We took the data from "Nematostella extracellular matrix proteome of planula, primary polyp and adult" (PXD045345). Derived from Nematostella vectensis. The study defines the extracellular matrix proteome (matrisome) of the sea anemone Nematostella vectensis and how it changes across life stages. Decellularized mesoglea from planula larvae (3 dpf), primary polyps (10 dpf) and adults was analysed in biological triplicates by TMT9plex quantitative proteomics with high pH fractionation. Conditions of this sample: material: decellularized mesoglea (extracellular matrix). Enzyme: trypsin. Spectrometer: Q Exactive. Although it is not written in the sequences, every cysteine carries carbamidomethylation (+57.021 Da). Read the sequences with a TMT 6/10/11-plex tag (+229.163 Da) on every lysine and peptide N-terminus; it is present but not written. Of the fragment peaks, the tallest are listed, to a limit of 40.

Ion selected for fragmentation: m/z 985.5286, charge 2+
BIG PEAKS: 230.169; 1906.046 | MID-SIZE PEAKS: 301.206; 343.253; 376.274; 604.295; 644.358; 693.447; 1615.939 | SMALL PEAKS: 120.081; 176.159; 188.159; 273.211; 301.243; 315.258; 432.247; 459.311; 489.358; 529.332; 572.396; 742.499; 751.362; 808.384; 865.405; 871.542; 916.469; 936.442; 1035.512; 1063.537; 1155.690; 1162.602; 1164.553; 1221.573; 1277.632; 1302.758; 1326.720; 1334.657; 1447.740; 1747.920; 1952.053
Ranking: {"AMGDFGGAVEGLLM[Oxidation]K": "99%"}
Mods: oxidation on M14 | Chemical formula: C81[13C]8H146N18[15N]2O25S2 | Calculated mass: 1969.0419 Da | Share of listed intensity explained: 52% | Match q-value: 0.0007 | From protein: Very long-chain specific acyl-CoA dehydrogenase, mitochondrial (NEMVEDRAFT_v1g226991, A7SA87) | Position in protein: 465-479 | Protein's organism: Nematostella vectensis | Neutral mass: 1969.043 Da | Order taken from the database: G3-D4
Assigned peaks: 376.274 -> y1, 301.206 -> b1, 432.247 -> b2, 604.295 -> b4, 751.362 -> b5, 808.384 -> b6, 865.405 -> b7, 936.442 -> b8, 1035.512 -> b9, 1164.553 -> b10, 1221.573 -> b11, 1334.657 -> b12, 1447.740 -> b13, 459.311 -> y2-64, 572.396 -> y3-64, 742.499 -> y5-64, 871.542 -> y6-64, 1155.690 -> y10-64, 1302.758 -> y11-64, 273.211 -> a1, 120.081 -> imm F, 230.169 -> cleaved tag